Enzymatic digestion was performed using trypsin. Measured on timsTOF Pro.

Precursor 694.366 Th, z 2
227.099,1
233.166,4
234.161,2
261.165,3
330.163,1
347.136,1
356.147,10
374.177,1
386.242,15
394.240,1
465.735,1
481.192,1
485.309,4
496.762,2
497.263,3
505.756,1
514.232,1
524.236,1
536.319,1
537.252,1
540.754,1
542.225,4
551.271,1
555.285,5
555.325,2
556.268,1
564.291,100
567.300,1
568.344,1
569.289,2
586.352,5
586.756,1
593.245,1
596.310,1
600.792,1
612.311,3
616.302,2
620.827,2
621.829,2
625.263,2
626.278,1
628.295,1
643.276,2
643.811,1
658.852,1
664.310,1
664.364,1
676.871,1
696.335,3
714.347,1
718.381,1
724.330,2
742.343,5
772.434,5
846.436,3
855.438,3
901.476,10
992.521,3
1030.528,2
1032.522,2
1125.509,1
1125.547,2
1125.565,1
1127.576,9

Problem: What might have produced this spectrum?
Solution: FIPEEWTVPAAK, probability 99%

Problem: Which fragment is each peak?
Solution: 564.291 (y10^2), 386.242 (y4), 901.476 (y8), 356.147 (internal PEE), 1127.576 (y10), 742.343 (internal PEEWTV), 586.352 (y6), 772.434 (y7), 555.285 (y10-H2O^2), 485.309 (y5), 542.225 (internal PEEW), 233.166 (a2), 612.311 (y11-NH3^2), 616.302 (b5), 643.276 (internal PEEWT), 1030.528 (y9), 620.827 (y11^2), 568.344 (y6-H2O)

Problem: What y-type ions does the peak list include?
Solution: y4, y5, y6, y7, y8, y9, y10 and y11.